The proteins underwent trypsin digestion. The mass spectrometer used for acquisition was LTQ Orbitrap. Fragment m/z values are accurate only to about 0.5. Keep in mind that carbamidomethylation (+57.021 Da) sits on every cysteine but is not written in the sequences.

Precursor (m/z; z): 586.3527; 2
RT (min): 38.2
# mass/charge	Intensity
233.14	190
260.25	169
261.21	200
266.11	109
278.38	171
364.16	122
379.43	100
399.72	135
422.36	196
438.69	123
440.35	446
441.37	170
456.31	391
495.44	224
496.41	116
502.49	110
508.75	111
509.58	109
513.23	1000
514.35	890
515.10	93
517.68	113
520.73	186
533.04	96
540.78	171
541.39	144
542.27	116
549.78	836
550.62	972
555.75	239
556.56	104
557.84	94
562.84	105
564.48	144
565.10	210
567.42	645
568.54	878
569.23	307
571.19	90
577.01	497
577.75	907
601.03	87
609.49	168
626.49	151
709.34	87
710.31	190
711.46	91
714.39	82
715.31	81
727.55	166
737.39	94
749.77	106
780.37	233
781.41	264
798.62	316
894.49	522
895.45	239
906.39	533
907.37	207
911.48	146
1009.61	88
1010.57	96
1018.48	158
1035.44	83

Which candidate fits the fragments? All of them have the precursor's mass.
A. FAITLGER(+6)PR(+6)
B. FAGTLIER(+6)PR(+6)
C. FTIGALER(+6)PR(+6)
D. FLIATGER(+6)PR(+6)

FLIATGER(+6)PR(+6), candidate D.

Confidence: 0.99
Peak annotations: a2 = 233.14 | y2-18 = 260.25 | b2 = 261.21 | y2 = 278.38 | y7^2 = 399.72 | y3-18 = 422.36 | y3 = 440.35 | y3 iso1 = 441.37 | y8^2 = 456.31 | y9^2 = 513.23 | y4 = 569.23 | p-18^2 = 577.75 | y5 = 626.49 | b7-18 = 714.39 | y6 = 727.55 | y7 = 798.62 | b8 = 894.49 | b8 iso1 = 895.45 | y8 = 911.48